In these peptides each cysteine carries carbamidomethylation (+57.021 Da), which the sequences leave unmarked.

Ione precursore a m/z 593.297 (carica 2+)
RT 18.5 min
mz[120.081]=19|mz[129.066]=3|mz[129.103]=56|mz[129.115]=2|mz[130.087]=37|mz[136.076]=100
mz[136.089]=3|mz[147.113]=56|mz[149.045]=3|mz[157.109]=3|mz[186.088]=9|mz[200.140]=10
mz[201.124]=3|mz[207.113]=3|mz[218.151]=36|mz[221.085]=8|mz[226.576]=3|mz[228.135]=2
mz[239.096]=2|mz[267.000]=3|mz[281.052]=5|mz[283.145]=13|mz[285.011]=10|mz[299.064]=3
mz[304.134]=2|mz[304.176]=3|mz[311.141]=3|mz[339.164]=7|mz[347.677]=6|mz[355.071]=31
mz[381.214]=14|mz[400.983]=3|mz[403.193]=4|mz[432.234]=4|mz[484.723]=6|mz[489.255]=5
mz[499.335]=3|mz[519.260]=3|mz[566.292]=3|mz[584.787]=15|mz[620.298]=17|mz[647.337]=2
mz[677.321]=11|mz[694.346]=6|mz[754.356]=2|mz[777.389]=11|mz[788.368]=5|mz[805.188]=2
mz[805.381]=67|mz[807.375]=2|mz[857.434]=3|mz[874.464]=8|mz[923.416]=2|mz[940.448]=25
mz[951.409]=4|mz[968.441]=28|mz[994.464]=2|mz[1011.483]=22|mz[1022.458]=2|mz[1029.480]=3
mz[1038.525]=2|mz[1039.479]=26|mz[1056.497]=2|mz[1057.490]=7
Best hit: RFQGMGQYAK
Confidence in the match: 99%
Elemental formula: C52H80N16O14S; Monoisotopic mass: 1184.5761 Da; Intensity explained: 79%; Bonds covered: 9 of 9; Organism: Arabidopsis thaliana
Matched peaks:
- 120.081: imm. F
- 129.103: y1-H2O
- 129.115: a1
- 130.087: y1-NH3
- 136.076: imm. Y
- 147.113: y1
- 186.088: int. QG
- 200.140: y2-H2O
- 201.124: y2-NH3
- 218.151: y2
- 304.176: b2
- 339.164: b6^2+
- 381.214: y3
- 403.193: b7^2+
- 432.234: b3
- 484.723: b8^2+
- 489.255: b4
- 566.292: y5
- 584.787: precursor-NH3^2+
- 620.298: b5
- 677.321: b6
- 754.356: y7
- 777.389: a7
- 805.381: b7
- 940.448: a8
- 951.409: b8-NH3
- 968.441: b8
- 1011.483: a9
- 1022.458: b9-NH3
- 1029.480: y9
- 1039.479: b9

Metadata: Sampled organism(s): Arabidopsis thaliana. Sample details: strain: Col-0; genotype: wild type; treatment: 15N metabolic labelling. Protein cleavage by trypsin. Fragmentation: HCD; instrument: Orbitrap Exploris 240.